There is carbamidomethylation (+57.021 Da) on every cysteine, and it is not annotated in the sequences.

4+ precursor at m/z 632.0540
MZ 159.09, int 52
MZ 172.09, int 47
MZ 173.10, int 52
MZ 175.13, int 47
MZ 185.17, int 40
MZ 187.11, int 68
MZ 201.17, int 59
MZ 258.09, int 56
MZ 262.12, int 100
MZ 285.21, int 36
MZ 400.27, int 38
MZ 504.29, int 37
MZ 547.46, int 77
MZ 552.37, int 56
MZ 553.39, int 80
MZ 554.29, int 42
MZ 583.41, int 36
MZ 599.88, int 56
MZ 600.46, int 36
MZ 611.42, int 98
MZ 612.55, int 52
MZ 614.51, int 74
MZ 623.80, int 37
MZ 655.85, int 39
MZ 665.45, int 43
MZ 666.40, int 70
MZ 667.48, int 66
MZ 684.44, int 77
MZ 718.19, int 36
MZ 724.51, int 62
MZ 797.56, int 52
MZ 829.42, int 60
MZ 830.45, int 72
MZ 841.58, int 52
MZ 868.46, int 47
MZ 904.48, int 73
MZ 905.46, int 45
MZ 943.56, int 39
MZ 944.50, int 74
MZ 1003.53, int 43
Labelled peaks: none
Top hit: unknown
Measured neutral mass: 2524.187 Da

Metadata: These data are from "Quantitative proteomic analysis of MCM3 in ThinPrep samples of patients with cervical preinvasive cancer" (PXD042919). organism=Homo sapiens. Sample details: material: cervical cytology cells (ThinPrep liquid-based sample); method: Orbitrap Fusion, DDA. The proteins were cleaved with trypsin. Fragment masses are of low resolution, good to about 0.5 m/z.